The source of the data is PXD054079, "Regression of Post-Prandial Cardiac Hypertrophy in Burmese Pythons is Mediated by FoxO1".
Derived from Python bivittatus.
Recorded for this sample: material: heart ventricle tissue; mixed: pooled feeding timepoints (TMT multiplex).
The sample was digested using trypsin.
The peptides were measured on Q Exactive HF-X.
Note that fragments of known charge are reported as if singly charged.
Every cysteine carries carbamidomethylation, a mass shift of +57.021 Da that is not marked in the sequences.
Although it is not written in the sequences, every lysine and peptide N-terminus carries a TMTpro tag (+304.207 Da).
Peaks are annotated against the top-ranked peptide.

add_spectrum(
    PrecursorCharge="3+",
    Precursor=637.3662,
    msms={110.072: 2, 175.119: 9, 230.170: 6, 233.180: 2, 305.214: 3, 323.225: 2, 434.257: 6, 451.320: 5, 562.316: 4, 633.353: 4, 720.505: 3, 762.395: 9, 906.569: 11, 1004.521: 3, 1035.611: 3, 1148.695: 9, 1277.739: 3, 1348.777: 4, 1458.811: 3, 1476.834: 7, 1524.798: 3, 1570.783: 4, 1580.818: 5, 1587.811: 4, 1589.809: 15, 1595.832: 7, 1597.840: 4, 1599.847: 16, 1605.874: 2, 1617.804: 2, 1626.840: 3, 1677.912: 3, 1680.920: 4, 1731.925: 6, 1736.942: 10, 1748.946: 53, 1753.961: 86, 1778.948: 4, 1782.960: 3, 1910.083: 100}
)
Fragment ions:
y1 +R: 175.119
y3 +KL: 720.505
y5 +GE: 906.569
y6 +E: 1035.611
y7 +L: 1148.695
y8 +E: 1277.739
y9 +A: 1348.777
y10 +Q: 1476.834
b1 +E: 434.257
b2 +Q: 562.316
b3 +A: 633.353
b4 +E: 762.395
b6 +LE: 1004.521
y10-18: 1458.811
b9-17: 1605.874
precursor: 1910.083
tag ion: 305.214
Best hit: EQAELEGEKLR - 0.99
Chemical formula: C70[13C]14H142N18[15N]4O27
Mass error: +0.1 ppm
Intensity explained: 43%
Bond coverage: 8 of 10
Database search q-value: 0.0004
Protein: Plectin isoform X1 (LOC103048428, A0A9F3QTW4)
Measured neutral mass: 1909.077 Da
Residues whose order the peaks leave open: G7-E8, K9-L10